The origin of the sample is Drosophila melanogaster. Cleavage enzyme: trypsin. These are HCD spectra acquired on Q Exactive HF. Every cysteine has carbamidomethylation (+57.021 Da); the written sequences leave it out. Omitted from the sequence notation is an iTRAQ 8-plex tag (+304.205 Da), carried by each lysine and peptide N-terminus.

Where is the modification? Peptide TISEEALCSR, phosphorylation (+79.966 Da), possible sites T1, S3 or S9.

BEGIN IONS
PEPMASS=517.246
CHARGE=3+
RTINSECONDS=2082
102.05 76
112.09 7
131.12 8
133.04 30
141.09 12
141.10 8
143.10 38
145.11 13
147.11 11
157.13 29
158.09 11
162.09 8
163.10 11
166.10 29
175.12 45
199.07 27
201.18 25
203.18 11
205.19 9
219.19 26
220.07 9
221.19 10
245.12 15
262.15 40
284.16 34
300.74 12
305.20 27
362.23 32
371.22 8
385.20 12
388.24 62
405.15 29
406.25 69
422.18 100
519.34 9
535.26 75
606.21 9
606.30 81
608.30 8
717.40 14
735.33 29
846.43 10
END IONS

The modification is placed on S3, which gives TIS(ph)EEALCSR. The signal assigned to b1 at 406.25 and b2 at 519.34 is compatible with S3 and not with T1. Supporting ion data: y3 at 422.18, y4 at 535.26 and y5 at 606.30. Fit: S3, not S9.

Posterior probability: 0.99
Explained peaks: {"102.05": "imm E", "112.09": "imm R-NH3", "133.04": "imm C(cam)", "158.09": "y1-NH3", "175.12": "y1", "245.12": "y2-NH3", "262.15": "y2", "405.15": "y3-NH3", "406.25": "b1", "422.18": "y3", "519.34": "b2", "535.26": "y4", "606.30": "y5", "717.40": "b4-H3PO4", "735.33": "y6"}